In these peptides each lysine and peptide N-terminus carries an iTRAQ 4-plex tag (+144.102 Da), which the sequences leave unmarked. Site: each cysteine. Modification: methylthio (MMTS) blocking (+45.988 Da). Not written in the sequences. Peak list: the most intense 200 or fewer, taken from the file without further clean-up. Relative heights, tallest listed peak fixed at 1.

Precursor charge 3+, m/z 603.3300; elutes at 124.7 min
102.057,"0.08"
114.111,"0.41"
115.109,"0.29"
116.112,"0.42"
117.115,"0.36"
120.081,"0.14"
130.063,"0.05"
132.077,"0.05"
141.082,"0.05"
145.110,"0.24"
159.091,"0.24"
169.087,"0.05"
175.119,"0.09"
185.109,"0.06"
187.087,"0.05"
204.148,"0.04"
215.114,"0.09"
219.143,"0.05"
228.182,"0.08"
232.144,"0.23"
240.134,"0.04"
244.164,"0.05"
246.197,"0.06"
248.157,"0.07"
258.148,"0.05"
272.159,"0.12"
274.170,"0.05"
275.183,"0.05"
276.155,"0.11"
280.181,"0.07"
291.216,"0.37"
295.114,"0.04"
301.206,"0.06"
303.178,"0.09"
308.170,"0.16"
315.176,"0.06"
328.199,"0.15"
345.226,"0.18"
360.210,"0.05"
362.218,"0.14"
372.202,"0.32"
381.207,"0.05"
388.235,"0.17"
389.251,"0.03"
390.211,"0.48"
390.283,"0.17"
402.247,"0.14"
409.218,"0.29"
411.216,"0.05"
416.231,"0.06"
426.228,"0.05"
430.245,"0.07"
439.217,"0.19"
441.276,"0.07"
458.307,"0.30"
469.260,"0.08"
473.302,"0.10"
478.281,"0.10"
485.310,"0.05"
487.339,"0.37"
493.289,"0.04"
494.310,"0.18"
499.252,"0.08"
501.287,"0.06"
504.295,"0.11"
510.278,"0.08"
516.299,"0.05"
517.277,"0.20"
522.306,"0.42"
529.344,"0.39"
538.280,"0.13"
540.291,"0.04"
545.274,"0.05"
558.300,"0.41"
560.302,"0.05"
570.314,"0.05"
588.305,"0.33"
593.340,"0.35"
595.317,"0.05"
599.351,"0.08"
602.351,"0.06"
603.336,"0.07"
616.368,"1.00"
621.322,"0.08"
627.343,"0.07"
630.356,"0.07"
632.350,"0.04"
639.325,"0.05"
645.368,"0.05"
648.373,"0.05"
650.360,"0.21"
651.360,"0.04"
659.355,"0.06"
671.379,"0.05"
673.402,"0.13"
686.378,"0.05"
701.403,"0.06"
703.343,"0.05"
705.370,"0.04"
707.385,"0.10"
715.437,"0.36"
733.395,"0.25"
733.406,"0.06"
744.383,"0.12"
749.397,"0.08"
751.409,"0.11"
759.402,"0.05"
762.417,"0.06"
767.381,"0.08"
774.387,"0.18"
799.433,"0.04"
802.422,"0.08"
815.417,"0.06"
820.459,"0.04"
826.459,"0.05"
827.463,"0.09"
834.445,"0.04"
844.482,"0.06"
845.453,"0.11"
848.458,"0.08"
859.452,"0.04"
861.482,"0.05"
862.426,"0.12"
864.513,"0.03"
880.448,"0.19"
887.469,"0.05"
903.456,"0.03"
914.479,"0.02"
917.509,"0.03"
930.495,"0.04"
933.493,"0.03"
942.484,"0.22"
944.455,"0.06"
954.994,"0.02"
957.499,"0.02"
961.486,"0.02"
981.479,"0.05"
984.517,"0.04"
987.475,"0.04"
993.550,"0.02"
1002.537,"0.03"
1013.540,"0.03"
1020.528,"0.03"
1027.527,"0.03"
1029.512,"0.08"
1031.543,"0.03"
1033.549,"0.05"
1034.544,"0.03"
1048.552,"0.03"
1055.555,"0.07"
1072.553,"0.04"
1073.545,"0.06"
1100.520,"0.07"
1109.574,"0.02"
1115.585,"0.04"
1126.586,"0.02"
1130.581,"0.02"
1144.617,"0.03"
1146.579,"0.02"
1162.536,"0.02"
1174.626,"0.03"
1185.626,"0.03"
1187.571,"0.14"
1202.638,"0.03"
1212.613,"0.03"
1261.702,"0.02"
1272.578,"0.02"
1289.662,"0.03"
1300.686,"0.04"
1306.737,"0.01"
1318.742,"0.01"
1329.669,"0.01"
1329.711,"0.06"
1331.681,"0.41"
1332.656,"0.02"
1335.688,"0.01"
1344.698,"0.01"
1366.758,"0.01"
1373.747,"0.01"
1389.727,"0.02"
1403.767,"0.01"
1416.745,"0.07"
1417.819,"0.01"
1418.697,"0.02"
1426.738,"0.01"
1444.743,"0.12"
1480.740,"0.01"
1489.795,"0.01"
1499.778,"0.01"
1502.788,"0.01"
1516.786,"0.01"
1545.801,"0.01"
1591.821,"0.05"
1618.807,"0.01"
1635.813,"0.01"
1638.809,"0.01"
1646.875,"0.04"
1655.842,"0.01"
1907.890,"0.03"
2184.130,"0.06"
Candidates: {"SASPAWAEKDIFVV": "99%"}
Mods: only the fixed ones; Theoretical neutral mass: 1806.9760 Da; Explained intensity: 27%; Bond coverage: 10 of 13; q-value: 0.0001; Order not shown by the fragments: P4-A5, K9-D10
Peak identities: b3 390.21, tag reporter 116.11, b5 558.30, tag reporter 114.11, b10 1331.68, tag reporter 117.12, b3-H2O 372.20, tag reporter 115.11, intact tag 145.11, W immonium 159.09, b1 232.14, int. EKD 517.28, F immonium 120.08, a3 362.22, b11 1444.74, b6 744.38, b2 303.18, b4-H2O 469.26, int. EKDI 630.36, precursor 3+ 603.34, b8 944.46, b7 815.42, b12 1591.82, a2 275.18, b5-H2O 540.29, a1 204.15, b11-H2O 1426.74

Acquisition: The sample originates from Acidithiobacillus ferrooxidans ATCC 53993. Sample conditions: strain: ATCC 53993; material: cells; itraq mix: control (114), adapted to 100 mM CdSO4 (115), 60 min shock in 75 mM CdSO4 (116). Enzyme: trypsin. Acquisition was done on TripleTOF 5600.